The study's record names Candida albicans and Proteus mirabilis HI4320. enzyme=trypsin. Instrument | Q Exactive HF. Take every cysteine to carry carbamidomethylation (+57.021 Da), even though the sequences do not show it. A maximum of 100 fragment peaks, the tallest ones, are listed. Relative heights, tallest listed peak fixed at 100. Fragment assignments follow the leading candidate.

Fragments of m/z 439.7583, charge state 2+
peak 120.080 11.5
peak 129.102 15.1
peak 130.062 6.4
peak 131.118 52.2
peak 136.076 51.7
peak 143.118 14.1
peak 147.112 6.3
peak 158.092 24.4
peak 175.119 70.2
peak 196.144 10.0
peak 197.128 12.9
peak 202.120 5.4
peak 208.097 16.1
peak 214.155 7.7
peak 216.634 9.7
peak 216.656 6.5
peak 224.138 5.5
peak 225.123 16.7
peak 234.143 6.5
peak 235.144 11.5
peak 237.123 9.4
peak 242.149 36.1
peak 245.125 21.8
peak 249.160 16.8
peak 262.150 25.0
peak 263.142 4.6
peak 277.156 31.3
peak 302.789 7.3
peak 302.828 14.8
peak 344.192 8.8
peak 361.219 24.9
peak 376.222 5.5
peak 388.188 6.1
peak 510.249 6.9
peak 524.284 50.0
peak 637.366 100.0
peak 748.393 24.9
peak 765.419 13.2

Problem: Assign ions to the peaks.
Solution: y1 +R at 175.119, y2 +S at 262.150, y3 +V at 361.219, y4 +Y at 524.284, y5 +L at 637.366, y6 +Q at 765.419, b2 +IQ at 242.149, y1-NH3 at 158.092, y2-NH3 at 245.125, y3-NH3 at 344.192, y6-NH3 at 748.393, b2-H2O at 224.138, b2-NH3 at 225.123, a2 at 214.155, LY-CO internal at 249.160, LY internal at 277.156, LYV internal at 376.222, immonium Y at 136.076

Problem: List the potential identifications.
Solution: IQLYVSR 99%

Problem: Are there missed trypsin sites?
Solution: Zero missed sites.